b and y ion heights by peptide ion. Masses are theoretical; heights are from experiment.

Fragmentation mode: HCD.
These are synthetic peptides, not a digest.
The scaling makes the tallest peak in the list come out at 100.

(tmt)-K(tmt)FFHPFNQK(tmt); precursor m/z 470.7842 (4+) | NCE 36
294.218 5 b1++
340.213 5 b4+++
367.752 16 b2++
372.564 2 b5+++
376.276 55 y1
431.753 7 y5++
441.286 59 b3++
504.334 19 y2
509.816 100 b4++
618.377 55 y3
734.497 3 b2
765.446 17 y4
862.498 6 y5
881.565 8 b3

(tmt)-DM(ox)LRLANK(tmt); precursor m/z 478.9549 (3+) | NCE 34
281.182 6 y3++
337.724 6 y4++
345.197 77 b1
376.276 100 y1
381.212 26 b4++
415.774 10 y5++
472.316 48 y6++
473.273 32 b6++
490.319 84 y2
492.233 35 b2
530.295 6 b7++
545.834 35 y7++
561.356 74 y3
674.440 48 y4
1059.582 6 b7

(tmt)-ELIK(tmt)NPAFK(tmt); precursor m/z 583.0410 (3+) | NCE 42
346.221 4 y4++
359.213 75 b1
376.276 68 y1
471.823 32 b4++
472.297 77 b2
523.344 56 y2
528.845 60 b5++
581.871 14 y6++
585.381 45 b3
594.381 22 y3
612.889 22 b7++
638.413 8 y7++
686.424 8 b8++
691.434 100 y4
694.955 14 y8++
805.477 28 y5
942.639 5 b4
1056.682 7 b5
1162.735 3 y6

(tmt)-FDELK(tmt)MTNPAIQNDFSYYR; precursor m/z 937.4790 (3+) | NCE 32
175.119 17 y1
338.182 3 y2
377.239 7 b1
492.266 26 b2
501.246 3 y3
546.329 25 b5++
588.278 4 y4
611.849 21 b6++
621.308 13 b3
662.373 25 b7++
687.328 11 y11++
719.394 100 b8++
734.392 7 b4
735.346 53 y5
767.921 15 b9++
803.439 59 b10++
850.373 6 y6
859.981 31 b11++
924.010 13 b12++
964.416 13 y7
1038.545 31 b14++
1091.650 5 b5
1092.474 18 y8
1095.564 9 y16++
1155.596 4 b16++
1160.086 10 y17++
1205.559 12 y9
1217.599 7 y18++
1276.596 5 y10
1318.659 6 b18++
1373.648 23 y11
1437.781 6 b8
1487.691 4 y12
1588.739 6 y13

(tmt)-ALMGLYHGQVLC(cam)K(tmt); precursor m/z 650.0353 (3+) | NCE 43
301.207 34 b1
376.276 43 y1
414.291 36 b2
508.283 12 b7++
535.803 3 y7++
536.306 51 y2
536.794 13 b8++
545.332 32 b3
600.823 8 b9++
602.353 100 b4
649.390 36 y3
715.437 78 b5
748.459 14 y4
876.517 4 y5
878.501 38 b6
933.539 14 y6

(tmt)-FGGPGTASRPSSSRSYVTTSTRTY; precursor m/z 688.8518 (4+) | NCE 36
491.282 25 b3
525.613 25 b14+++
530.790 50 b9++
622.833 25 b11++
728.357 25 y6
829.405 50 y7
846.913 100 y15++

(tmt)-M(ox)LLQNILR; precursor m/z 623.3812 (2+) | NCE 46
175.119 100 y1
288.203 13 y2
377.206 11 b1
401.287 8 y3
490.290 15 b2
515.330 9 y4
603.374 11 b3
643.389 13 y5
731.432 5 b4
756.473 17 y6
845.475 4 b5
869.557 21 y7

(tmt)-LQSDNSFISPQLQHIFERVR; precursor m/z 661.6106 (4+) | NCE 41
175.119 40 y1
274.187 11 y2
343.254 55 b1
410.245 3 y6++
430.288 14 y3
471.313 66 b2
474.937 6 y11+++
478.775 9 y7++
542.804 14 y8++
558.345 23 b3
559.331 7 y4
599.346 25 y9++
663.375 27 y10++
673.372 93 b4
706.399 9 y5
711.902 91 y11++
755.418 100 y12++
787.415 55 b5
811.960 59 y13++
819.484 11 y6
874.447 56 b6
885.494 13 y14++
956.542 8 y7
1021.515 24 b7
1084.601 7 y8
1134.599 5 b8

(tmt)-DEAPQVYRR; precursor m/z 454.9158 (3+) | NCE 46
175.119 76 y1
247.645 1 y3++
331.220 2 y2
345.197 74 b1
361.209 1 y5++
409.735 7 y6++
445.254 3 y7++
474.240 100 b2
494.283 2 y3
545.277 47 b3
642.330 2 b4
770.388 2 b5

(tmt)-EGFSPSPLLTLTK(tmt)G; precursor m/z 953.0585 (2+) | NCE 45
359.213 75 b1
416.234 96 b2
433.297 32 y2
534.345 40 y3
563.303 100 b3
647.429 24 y4
650.335 90 b4
748.477 26 y5
834.419 54 b6
861.561 13 y6
974.645 3 y7
1044.556 23 b8
1071.698 11 y8
1157.640 10 b9
1258.688 3 b10

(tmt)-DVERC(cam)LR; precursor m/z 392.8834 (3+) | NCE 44
175.119 63 y1
288.203 11 y2
302.671 6 y4++
345.197 100 b1
365.208 8 b4++
367.192 3 y5++
416.727 12 y6++
444.266 15 b2
448.234 14 y3
573.308 6 b3

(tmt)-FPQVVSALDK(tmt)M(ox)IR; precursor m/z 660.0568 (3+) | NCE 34
175.119 37 y1
288.203 11 y2
377.239 100 b1
396.752 33 y4++
474.291 3 b2
589.842 3 y8++
602.350 46 b3
688.910 3 y10++
701.418 38 b4
752.940 3 y11++
772.466 9 b10++
800.487 22 b5
801.466 36 y12++
845.984 4 b11++
887.519 9 b6
902.526 5 b12++
907.523 2 y5
958.556 8 b7
1071.640 3 b8
1091.644 3 y7
1178.677 4 y8
1186.667 21 b9
1277.745 3 y9
1601.925 3 y12